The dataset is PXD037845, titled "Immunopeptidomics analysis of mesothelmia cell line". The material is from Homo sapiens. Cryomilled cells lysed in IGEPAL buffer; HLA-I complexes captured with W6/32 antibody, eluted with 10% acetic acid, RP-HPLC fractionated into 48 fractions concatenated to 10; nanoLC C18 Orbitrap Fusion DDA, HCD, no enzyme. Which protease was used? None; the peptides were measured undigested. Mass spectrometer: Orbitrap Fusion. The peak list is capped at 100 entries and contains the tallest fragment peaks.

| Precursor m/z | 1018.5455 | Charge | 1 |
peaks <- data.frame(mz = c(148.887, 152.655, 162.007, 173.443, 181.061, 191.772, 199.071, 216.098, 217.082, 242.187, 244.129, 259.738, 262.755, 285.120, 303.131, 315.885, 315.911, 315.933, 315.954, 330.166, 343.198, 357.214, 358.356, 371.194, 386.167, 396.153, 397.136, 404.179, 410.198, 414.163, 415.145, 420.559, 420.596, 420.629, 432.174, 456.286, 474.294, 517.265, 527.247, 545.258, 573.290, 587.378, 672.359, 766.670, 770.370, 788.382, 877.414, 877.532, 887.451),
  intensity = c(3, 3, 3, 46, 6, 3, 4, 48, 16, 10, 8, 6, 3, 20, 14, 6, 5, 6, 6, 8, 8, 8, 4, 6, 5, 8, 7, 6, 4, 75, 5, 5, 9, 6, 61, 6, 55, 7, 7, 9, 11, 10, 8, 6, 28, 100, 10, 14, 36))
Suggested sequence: SQSEIKDVL [near certain, 99%]
Modifications: none
Formula: C43H75N11O17
Calculated monoisotopic mass: 1017.5342 Da
Error: +3.9 ppm
Intensity explained: 71%
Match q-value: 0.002
From protein: Liprin-alpha-1 (PPFIA1, Q13136)
Taxon: Homo sapiens
Precursor neutral mass: 1017.538 Da
Fragment matches:
- SE-H2O internal, 199.071
- b2, 216.098
- SE internal, 217.082
- IK internal, 242.187
- KD internal, 244.129
- b3, 303.131
- SEI internal, 330.166
- KDV internal, 343.198
- IKD internal, 357.214
- a4, 404.179
- b4-H2O, 414.163
- b4-NH3, 415.145
- b4, 432.174
- y4-H2O, 456.286
- y4, 474.294
- a5, 517.265
- b5-H2O, 527.247
- b5, 545.258
- y5, 587.378
- b7-H2O, 770.370
- b7, 788.382
- b8, 887.451